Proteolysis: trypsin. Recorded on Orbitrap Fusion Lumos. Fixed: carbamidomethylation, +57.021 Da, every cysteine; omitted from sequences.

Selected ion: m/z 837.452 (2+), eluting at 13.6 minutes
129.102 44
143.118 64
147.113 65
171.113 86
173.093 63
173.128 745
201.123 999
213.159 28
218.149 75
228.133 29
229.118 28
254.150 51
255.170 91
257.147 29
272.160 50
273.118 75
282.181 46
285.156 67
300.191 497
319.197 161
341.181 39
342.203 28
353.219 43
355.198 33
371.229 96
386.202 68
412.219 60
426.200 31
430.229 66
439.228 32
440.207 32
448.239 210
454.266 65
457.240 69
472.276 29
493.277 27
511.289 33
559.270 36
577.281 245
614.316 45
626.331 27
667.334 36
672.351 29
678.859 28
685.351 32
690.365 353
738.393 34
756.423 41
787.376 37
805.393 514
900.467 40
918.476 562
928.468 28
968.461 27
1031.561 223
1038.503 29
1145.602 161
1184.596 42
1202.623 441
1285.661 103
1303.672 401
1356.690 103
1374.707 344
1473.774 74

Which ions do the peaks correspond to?
129.102 y1-H2O; 143.118 internal-VA-CO; 147.113 y1; 171.113 internal-VA; 173.093 internal-AT; 173.128 a2; 201.123 b2; 213.159 internal-LV; 218.149 y2; 228.133 internal-NL; 229.118 internal-LD; 254.150 internal-VAT-H2O; 272.160 internal-VAT; 273.118 internal-TGN; 282.181 b3-H2O; 285.156 internal-GNL; 300.191 b3; 319.197 y3; 342.203 internal-LLD; 353.219 b4-H2O; 371.229 b4; 386.202 internal-TGNL; 430.229 y4-H2O; 448.239 y4; 454.266 b5-H2O; 472.276 b5; 511.289 b6-H2O; 559.270 y5-H2O; 577.281 y5; 672.351 y6-H2O; 678.859 y13-H2O++; 690.365 y6; 756.423 b8; 787.376 y7-H2O; 805.393 y7; 900.467 y8-H2O; 918.476 y8; 1031.561 y9; 1145.602 y10; 1202.623 y11; 1285.661 y12-H2O; 1303.672 y12; 1356.690 y13-H2O; 1374.707 y13; 1473.774 y14

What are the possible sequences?
SLVATGNLLDLEETAK (0.99)

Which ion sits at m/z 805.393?
Assignment for m/z 805.393: y7, i.e. the last 7 residues (DLEETAK), charge 1+.